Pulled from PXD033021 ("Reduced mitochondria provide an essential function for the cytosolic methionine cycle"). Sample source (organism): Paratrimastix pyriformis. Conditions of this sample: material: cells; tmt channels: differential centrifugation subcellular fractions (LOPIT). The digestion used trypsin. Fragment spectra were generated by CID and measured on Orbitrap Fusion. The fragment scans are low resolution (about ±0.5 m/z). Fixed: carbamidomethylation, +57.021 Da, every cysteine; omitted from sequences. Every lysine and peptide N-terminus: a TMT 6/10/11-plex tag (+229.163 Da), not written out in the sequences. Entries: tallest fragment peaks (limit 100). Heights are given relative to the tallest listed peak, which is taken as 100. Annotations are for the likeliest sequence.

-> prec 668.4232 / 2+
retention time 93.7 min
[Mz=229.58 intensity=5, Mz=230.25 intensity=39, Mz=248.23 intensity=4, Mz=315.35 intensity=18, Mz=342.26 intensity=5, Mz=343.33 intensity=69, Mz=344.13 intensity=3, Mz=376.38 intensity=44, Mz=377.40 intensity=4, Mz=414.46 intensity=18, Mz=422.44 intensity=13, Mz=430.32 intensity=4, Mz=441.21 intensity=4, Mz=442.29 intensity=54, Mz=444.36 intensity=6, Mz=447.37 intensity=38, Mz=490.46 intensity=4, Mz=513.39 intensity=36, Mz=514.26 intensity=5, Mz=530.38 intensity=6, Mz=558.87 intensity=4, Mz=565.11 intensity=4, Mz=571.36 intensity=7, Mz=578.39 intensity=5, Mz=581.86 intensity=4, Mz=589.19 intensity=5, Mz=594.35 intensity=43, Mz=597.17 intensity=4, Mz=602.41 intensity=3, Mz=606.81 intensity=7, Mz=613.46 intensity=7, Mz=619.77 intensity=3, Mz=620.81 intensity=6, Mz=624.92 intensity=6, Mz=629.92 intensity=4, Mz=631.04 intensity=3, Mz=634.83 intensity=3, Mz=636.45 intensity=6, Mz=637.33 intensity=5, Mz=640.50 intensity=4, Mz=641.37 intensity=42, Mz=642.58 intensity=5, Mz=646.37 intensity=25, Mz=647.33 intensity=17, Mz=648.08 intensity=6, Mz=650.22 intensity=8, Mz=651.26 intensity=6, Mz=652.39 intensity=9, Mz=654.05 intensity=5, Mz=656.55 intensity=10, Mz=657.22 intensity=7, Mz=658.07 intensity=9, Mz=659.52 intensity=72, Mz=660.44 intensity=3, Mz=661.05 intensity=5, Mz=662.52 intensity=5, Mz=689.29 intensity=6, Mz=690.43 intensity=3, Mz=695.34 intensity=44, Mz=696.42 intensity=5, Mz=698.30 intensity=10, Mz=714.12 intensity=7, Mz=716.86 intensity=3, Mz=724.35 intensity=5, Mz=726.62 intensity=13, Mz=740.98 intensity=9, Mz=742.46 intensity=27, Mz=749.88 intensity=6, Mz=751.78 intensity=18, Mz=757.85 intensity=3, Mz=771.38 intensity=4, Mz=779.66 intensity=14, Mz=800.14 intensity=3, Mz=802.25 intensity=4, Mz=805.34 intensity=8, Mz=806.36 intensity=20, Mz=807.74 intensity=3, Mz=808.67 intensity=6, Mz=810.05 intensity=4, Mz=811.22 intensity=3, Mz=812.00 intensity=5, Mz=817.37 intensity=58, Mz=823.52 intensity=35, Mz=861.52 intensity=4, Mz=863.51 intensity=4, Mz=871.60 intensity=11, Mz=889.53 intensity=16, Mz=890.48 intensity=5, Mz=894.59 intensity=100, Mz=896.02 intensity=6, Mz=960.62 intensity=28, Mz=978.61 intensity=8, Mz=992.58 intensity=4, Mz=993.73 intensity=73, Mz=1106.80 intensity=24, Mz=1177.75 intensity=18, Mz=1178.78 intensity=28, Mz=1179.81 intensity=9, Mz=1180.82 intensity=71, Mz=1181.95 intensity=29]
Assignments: 376.38: y1+ +K, 447.37: y2+ +A, 594.35: y3+ +F, 695.34: y4+ +T, 823.52: y5+ +Q, 894.59: y6+ +A, 993.73: y7+ +V, 343.33: b1+ +L, 442.29: b2+ +V, 513.39: b3+ +A, 641.37: b4+ +Q, 742.46: b5+ +T, 889.53: b6+ +F, 960.62: b7+ +A, 430.32: y2-NH3+, 871.60: b6-H2O+, 315.35: a1+, 414.46: a2+, 613.46: a4+, 861.52: a6+, 659.52: p-H2O++, 377.40: y1+ 13C, 514.26: b3+ 13C, 696.42: y4+ 13C, 890.48: b6+ 13C
Best candidate: LVAQTFAK
Confidence: 99%
Mods: only the fixed ones | Chemical formula: C57[13C]8H108N12[15N]2O15 | Monoisotopic mass: 1334.8328 Da | Explained intensity: 53% | Backbone bonds with an ion: 7 of 7 | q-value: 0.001 | Termini: one end was not made by the enzyme | Order not fixed by the main ion series: none